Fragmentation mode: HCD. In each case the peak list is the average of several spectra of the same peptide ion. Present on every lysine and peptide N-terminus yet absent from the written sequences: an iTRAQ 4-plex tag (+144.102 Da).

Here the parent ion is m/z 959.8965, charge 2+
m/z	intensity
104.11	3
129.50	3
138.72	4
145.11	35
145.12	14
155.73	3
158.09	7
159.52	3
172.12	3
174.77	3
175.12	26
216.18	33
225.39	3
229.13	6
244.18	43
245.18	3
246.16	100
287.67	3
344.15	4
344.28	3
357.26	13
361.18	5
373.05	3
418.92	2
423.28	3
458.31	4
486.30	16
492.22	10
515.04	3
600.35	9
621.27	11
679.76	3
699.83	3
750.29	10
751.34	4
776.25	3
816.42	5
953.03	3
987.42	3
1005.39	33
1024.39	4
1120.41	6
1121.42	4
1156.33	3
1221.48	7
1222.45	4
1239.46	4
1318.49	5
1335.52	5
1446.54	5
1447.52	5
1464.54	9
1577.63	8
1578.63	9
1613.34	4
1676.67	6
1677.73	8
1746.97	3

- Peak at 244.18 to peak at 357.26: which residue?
  The distance between the peaks is 113.08, which fits the residue mass of leucine or isoleucine (L/I), 113.08.

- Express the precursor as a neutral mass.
  That works out to 1917.778 Da: (m/z − 1.00728) × 2.

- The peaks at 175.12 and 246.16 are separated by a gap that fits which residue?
  Subtraction gives 71.04, which matches the residue mass of alanine (A) (71.04).

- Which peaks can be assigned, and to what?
  - y_1 +R, 175.12
- y_2 +A, 246.16
- y_3 +D, 361.18
- y_4 +M, 492.22
- y_5 +E, 621.27
- b_1 +V, 244.18
- b_2 +I, 357.26
- b_3 +E, 486.30
- b_4 +N, 600.35
- b_6 +TD, 816.42
- y_1-NH3, 158.09
- y_2-NH3, 229.13
- y_3-NH3, 344.15
- y_9-H3PO4, 1005.39
- y_10-H3PO4, 1120.41
- y_11-H3PO4, 1221.48
- y_12-H3PO4, 1335.52
- y_13-H3PO4, 1464.54
- y_14-H3PO4, 1577.63
- a_1, 216.18
- a_3, 458.31
- whole tag, 145.11
- b_1 iso1, 245.18
- y_10-H3PO4 iso1, 1121.42
- y_14-H3PO4 iso1, 1578.63

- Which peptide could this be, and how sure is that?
  VIENTDGS[Phospho]EEEMDAR (confident, 99%)

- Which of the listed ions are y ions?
  y1, y2, y3, y4 and y5.

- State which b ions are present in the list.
  b1, b2, b3, b4 and b6.